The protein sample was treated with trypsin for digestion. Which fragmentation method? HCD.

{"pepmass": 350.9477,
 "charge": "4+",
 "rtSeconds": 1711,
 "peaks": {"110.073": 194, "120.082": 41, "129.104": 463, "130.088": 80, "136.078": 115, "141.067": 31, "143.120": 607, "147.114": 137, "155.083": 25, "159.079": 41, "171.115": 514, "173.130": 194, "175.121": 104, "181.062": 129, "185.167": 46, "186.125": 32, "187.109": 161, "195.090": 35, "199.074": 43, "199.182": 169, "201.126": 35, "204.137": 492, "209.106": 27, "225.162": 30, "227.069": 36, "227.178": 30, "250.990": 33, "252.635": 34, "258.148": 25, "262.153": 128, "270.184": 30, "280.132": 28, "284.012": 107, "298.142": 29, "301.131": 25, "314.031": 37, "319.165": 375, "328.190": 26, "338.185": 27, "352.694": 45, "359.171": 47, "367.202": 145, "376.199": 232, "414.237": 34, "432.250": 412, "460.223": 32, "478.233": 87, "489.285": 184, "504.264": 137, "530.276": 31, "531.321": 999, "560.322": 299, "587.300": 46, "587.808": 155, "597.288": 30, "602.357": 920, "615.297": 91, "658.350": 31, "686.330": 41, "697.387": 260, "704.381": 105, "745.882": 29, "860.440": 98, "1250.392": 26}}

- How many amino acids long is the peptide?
  The peptide is 12 residues long.

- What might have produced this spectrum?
  IIGEKYHALNSR
Confidence in the match: confident
Other candidates: none close

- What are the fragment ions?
  y_5 = 560.322, y_6 = 697.387, y_3 = 376.199, H immonium = 110.073, y_4 = 489.285, a_2 = 199.182, y_10++ = 587.808, y_2 = 262.153, Y immonium = 136.078, y_1 = 175.121, y_7 = 860.440, int GEKY = 478.233, y_3-NH3 = 359.171, b_2 = 227.178

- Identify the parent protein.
  NADPH oxidase 4 (NOX4, Q9NPH5), residues 507 to 518.

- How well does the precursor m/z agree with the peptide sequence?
  Referenced to the computed m/z of 350.9466, the error is +3.2 ppm.

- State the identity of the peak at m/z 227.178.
  m/z 227.178 = b_2; the first 2 residues (II), charge 1+.

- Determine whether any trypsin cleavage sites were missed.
  Uncut after K5; total 1.